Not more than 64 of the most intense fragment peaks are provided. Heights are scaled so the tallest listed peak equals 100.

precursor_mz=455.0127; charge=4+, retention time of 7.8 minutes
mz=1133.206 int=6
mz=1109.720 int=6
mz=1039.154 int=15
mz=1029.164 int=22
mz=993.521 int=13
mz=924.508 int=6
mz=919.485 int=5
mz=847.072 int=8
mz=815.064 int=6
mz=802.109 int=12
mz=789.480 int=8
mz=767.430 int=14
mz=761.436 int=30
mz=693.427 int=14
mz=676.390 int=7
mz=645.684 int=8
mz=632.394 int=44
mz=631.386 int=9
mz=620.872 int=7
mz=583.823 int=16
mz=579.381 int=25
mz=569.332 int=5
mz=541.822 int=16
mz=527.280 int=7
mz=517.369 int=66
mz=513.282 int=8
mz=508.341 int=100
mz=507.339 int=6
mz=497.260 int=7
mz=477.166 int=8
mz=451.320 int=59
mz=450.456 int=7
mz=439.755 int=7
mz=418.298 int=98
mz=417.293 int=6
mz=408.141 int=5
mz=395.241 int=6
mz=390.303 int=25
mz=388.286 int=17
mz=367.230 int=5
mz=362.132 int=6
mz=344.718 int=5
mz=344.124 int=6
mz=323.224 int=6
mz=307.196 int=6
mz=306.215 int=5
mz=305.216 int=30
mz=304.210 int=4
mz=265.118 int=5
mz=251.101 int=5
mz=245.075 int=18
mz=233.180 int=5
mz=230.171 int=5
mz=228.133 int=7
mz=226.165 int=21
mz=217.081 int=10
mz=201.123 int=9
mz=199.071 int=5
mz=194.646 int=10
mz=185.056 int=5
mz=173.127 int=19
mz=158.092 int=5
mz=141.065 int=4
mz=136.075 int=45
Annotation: 136.075: Imm-Y, 173.127: internal-SL-CO, 201.123: internal-SL, 217.081: internal-DE-CO, 226.165: y1^2+, 228.133: internal-LN, 245.075: internal-DE, 251.101: internal-YS, 305.216: intact tag, 390.303: a1, 395.241: y5-NH3^2+, 408.141: internal-DEY, 418.298: b1, 451.320: y1, 508.341: y2, 517.369: b2, 579.381: y3, 632.394: b3, 676.390: y4-NH3, 693.427: y4, 761.436: b4, 789.480: y5-NH3, 924.508: b5, 993.521: b6-H2O
Match: (tmtpro)-LVDEYSLNAGK(tmtpro), probability 99%
Theoretical neutral mass: 1816.0228 Da
Cleavages seen: 9 of 10
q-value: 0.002
From protein: Hexokinase-1 (HK1, P19367)
Measured neutral mass: 1816.022 Da

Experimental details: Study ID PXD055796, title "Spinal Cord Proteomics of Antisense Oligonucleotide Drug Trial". Species: Homo sapiens. The protease here was trypsin. Fragment spectra were generated by HCD and measured on Orbitrap Astral.